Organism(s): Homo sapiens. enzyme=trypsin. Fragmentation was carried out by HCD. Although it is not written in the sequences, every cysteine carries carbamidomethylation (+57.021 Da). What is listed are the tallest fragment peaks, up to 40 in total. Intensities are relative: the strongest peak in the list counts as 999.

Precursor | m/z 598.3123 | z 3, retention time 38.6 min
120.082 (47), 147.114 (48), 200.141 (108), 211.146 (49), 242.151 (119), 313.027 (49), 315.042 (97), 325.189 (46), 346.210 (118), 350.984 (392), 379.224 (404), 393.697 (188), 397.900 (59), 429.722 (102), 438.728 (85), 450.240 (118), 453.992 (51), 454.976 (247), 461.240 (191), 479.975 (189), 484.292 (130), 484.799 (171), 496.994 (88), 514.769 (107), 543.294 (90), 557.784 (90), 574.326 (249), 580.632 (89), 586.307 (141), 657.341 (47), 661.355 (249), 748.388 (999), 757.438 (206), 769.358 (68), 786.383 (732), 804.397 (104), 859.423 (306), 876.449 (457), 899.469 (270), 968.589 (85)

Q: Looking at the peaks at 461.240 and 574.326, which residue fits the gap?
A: The spacing comes out at 113.086. That corresponds to leucine or isoleucine (L/I), residue mass 113.084.

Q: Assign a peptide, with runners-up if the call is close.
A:
  FATLQNELQSSLDAQK (prob. 0.99)

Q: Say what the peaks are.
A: 147.114 [y1]; 346.210 [y3]; 461.240 [y4]; 574.326 [y5]; 661.355 [y6]; 748.388 [y7]; 876.449 [y8]; 438.728 [y8++]; 804.397 [b7]; 859.423 [y8-NH3]; 429.722 [y8-H2O++]; 543.294 [b5-H2O]; 657.341 [b6-H2O]; 786.383 [b7-H2O]; 899.469 [b8-H2O]; 242.151 [internal LQ]; 120.082 [immonium F]